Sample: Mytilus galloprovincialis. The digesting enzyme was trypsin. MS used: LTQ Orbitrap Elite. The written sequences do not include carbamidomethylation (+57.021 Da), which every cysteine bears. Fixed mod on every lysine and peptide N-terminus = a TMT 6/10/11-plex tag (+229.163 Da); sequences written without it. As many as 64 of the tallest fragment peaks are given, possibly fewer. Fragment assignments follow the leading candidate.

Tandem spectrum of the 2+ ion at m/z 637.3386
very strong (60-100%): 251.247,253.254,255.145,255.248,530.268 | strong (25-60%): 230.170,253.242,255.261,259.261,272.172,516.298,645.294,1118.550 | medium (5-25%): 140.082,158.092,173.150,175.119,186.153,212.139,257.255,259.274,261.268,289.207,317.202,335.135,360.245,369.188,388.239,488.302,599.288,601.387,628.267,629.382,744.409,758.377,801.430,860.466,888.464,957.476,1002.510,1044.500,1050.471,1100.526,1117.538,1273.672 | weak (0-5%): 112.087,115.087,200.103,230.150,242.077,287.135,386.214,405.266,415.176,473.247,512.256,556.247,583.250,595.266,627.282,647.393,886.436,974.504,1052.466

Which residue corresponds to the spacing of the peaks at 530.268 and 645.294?
The separation is 115.026, consistent with aspartate (D) at residue mass 115.027.

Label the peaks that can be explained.
mz,ion
112.087,imm R-NH3
158.092,y1-NH3
175.119,y1
200.103,int AQ
230.170,whole tag
255.145,y2-NH3
272.172,y2
289.207,a1
317.202,b1
360.245,a2
369.188,y3-NH3
386.214,y3
388.239,b2
473.247,y4
488.302,a3
512.256,y5-H2O
516.298,b3
530.268,y5
601.387,a4
627.282,y6-H2O
628.267,y6-NH3
629.382,b4
645.294,y6
744.409,b5
758.377,y7
801.430,b6
860.466,a7
886.436,y8
888.464,b7
957.476,y9
974.504,a8
1002.510,b8
1273.672,p

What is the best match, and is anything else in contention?
  SAQLDGSNPR: firm

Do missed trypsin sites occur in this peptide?
No site was missed.